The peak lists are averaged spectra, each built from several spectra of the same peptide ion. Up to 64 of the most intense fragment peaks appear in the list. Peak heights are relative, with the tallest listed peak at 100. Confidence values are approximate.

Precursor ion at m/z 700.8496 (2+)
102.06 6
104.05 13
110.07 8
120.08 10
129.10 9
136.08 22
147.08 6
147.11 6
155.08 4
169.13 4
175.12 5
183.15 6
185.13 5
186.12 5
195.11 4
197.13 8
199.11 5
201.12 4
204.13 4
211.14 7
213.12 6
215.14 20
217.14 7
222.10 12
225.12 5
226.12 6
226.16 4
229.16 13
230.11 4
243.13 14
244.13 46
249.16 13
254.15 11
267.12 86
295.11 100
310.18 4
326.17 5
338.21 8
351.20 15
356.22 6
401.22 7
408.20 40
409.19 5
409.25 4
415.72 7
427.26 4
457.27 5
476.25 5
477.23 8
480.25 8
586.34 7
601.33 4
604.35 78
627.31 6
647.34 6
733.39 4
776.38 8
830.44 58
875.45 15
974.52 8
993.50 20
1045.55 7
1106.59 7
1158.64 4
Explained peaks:
| m/z | ion |
|---|---|
| 295.11 | b(2) |
| 267.12 | a(2) |
| 604.35 | y(6) |
| 830.44 | y(8) |
| 408.20 | b(3) |
| 136.08 | immonium Y |
| 993.50 | y(9) |
| 351.20 | y(3) |
| 104.05 | immonium M |
| 254.15 | int. PGV |
| 120.08 | immonium F |
| 129.10 | y(1)-H2O |
| 480.25 | int. PEPGV |
| 1106.59 | y(10) |
| 415.72 | y(8)(2+) |
| 401.22 | int. PGVF |
| 147.11 | y(1) |
| 627.31 | int. PEPGVF |
| 102.06 | immonium E |
| 409.19 | b(3) 13C |
| 186.12 | y(2)-H2O |
| 155.08 | int. PG |
| 204.13 | y(2) |
| 733.39 | y(7) |
Best hit: MYLYPEPGVFGK
Reliability: 99%
Other possibilities: none close
Calculated monoisotopic mass: 1399.6846 Da

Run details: Origin (species): Escherichia coli. Fragmentation = HCD.